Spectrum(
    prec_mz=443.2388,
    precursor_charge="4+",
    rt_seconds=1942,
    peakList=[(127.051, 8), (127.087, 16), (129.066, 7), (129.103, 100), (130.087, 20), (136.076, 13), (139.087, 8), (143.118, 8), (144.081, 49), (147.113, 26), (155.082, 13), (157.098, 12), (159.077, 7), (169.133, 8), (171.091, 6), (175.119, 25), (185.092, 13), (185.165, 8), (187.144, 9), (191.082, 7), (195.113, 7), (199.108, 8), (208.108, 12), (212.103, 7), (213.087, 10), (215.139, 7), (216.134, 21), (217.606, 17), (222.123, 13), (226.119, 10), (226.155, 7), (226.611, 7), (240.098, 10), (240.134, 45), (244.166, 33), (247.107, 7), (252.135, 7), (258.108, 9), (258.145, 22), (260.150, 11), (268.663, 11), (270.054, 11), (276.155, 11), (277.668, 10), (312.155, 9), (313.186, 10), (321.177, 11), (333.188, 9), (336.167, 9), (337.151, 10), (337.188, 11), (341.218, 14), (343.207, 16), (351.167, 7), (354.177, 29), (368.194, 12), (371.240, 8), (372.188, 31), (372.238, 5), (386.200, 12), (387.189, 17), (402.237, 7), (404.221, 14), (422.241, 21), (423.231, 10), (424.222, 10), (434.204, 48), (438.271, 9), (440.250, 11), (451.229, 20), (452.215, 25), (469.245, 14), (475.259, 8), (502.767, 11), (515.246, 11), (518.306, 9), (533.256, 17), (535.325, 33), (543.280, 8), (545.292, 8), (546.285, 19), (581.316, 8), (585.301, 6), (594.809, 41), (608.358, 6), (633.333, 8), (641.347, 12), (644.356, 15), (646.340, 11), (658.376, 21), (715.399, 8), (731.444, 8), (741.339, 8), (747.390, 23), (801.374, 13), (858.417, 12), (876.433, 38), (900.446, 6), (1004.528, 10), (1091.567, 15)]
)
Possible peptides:
1) EKNPLPSKETIEQEK (99%)
Formula: C76H128N20O28; Theoretical neutral mass: 1768.9207 Da; Error: +3.0 ppm; Explained intensity: 44%; Backbone bonds with an ion: 13 of 14; Protein match: Thymosin beta-4 (TMSB4X, P62328); Location: 25-39; Measured neutral mass: 1768.926 Da
Peak identities:
129.103  y1-H2O
130.087  y1-NH3
147.113  y1
226.119  b4-H2O^2
226.611  b4-NH3^2
240.134  b2-H2O
258.145  b2
276.155  y2
313.186  int. PSK
354.177  b3-H2O
372.188  b3
386.200  y3-H2O
387.189  y3-NH3
404.221  y3
422.241  int. NPLP
451.229  b4-H2O
452.215  b4-NH3
469.245  b4
502.767  y8^2
515.246  y4-H2O
533.256  y4
543.280  int. PSKET
546.285  y9^2
594.809  y10^2
646.340  y5
747.390  y6
858.417  y7-H2O
876.433  y7
1004.528  y8
1091.567  y9

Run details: Sample from Homo sapiens. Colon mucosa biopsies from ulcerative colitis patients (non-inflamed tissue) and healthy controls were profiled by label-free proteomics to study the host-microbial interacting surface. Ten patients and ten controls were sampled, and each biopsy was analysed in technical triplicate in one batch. Sample conditions: material: colon mucosa biopsy (sigmoid); clinical group: ulcerative colitis (non-inflamed tissue); method: nanoLC C18, Q Exactive Plus, positive DDA, label-free. Method used for fragmentation: HCD.